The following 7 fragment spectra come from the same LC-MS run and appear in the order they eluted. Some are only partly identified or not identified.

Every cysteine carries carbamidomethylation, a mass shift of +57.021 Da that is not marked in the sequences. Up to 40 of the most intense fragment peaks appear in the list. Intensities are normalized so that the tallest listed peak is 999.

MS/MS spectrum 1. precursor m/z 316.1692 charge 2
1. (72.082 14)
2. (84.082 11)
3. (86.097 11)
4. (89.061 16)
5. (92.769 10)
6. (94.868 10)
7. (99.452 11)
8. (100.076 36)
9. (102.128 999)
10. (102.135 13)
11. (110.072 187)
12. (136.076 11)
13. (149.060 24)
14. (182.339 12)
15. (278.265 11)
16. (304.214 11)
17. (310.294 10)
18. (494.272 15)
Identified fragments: none
Call: no reliable match

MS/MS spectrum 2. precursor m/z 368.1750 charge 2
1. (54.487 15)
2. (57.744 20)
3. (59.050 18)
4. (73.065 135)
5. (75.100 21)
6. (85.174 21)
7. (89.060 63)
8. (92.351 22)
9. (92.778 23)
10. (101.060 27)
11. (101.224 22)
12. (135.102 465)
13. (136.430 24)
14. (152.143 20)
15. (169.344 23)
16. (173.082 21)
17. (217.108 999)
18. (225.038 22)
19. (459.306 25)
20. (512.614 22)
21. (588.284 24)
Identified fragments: none
Call: unidentified

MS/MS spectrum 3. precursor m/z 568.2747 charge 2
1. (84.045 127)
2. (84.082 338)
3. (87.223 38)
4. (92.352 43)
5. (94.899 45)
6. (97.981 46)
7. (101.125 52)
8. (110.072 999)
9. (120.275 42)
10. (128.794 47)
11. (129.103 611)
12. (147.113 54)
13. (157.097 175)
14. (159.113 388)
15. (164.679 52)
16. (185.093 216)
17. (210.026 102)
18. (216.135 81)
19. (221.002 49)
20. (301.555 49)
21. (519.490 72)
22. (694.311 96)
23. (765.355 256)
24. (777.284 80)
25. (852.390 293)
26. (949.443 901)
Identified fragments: [(84.082, "Imm-K-NH3"), (129.103, "y(1)-H2O"), (147.113, "y(1)"), (159.113, "a(2)"), (216.135, "y(2)-H2O"), (694.311, "y(8)"), (765.355, "y(9)"), (852.390, "y(10)"), (949.443, "y(11)")]
Call: SVPSASGMGGASK
Confidence: probable
Molecular formula: C45H78N14O18S
Precursor mass error: +0.8 ppm
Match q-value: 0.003
From protein: UPF0323 lipoprotein AA977_01145 (AA977_01145, A0A1A9HBJ7)
Taxon: Helicobacter pylori

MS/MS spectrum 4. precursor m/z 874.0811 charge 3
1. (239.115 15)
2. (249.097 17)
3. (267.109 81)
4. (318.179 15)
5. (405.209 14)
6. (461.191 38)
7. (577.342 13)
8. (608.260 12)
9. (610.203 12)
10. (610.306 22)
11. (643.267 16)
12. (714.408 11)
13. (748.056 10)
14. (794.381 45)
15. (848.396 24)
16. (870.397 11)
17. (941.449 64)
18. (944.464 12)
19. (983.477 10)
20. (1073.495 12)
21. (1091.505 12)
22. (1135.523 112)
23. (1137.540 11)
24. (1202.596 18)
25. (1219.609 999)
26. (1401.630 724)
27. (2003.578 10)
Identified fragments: none
Call: unknown

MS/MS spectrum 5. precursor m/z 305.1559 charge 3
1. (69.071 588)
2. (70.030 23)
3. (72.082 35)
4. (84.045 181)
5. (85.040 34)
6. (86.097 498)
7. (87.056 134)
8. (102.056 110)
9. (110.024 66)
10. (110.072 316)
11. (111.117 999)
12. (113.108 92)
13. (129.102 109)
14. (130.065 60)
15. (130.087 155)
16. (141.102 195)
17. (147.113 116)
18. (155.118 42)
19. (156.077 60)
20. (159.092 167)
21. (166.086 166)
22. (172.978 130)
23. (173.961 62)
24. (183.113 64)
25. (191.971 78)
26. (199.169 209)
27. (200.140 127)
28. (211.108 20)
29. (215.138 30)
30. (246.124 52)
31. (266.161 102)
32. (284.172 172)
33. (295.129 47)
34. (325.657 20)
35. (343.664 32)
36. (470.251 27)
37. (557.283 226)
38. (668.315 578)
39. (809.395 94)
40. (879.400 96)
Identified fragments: [(84.045, "Imm-E-H2O"), (86.097, "Imm-L/I"), (87.056, "a(1)"), (102.056, "Imm-E"), (110.072, "Imm-H"), (129.102, "y(1)-H2O"), (130.087, "y(1)-NH3"), (147.113, "y(1)"), (159.092, "Imm-W"), (200.140, "a(2)"), (211.108, "b(2)-NH3"), (266.161, "y(2)-H2O"), (284.172, "y(2)"), (343.664, "y(5) 2+"), (470.251, "y(3)"), (557.283, "y(4)"), (668.315, "y(5)-H2O")]
Call: NLESWHK
Confidence: probable
Molecular formula: C41H60N12O12
Precursor mass error: +0.6 ppm
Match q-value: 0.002
From protein: 5'-nucleotidase SurE (surE, A0AAE7P4F1)
Taxon: Helicobacter pylori

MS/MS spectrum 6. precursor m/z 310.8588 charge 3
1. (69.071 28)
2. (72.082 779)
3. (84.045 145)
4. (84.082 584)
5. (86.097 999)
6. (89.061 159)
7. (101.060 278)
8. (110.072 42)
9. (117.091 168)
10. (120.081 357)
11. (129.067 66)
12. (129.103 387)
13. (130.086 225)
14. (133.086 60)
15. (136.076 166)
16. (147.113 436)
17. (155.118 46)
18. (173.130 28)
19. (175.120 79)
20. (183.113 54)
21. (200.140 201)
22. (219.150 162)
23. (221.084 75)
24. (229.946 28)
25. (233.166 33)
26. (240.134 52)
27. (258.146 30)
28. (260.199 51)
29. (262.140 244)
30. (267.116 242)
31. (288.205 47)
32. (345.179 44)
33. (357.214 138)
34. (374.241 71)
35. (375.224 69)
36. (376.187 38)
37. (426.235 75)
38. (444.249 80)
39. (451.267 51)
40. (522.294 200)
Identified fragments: [(72.082, "Imm-V"), (84.045, "Imm-E-H2O"), (84.082, "Imm-K-NH3"), (86.097, "Imm-L/I"), (129.103, "y(1)-H2O"), (130.086, "y(1)-NH3"), (147.113, "y(1)"), (240.134, "b(2)-H2O"), (258.146, "b(2)"), (260.199, "y(2)"), (357.214, "b(3)"), (374.241, "y(3)"), (426.235, "b(4)-H2O"), (444.249, "b(4)")]
Call: KEVSINIK
Confidence: probable
Molecular formula: C41H75N11O13
Precursor mass error: -0.0 ppm
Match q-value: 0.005
From protein: Small ribosomal subunit protein uS3 (rpsC, P56010)
Taxon: Helicobacter pylori

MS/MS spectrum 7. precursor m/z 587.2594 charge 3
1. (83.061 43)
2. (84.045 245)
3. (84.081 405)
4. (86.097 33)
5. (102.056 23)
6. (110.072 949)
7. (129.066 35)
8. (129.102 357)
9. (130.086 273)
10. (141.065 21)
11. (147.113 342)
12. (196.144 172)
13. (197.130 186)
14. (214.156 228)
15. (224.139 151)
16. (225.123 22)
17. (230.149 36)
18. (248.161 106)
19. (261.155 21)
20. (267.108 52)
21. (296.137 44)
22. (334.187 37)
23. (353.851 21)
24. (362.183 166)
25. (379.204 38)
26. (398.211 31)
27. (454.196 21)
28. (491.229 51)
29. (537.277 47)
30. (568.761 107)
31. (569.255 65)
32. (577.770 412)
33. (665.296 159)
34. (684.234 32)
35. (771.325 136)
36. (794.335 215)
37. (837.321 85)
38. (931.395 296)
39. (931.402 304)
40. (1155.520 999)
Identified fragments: none
Call: no reliable match

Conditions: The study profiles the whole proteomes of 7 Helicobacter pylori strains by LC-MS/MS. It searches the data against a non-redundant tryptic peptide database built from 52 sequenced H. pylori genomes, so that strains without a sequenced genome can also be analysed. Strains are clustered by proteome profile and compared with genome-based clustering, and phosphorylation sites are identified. Experimental condition: organism: Helicobacter pylori. Cleavage enzyme: trypsin.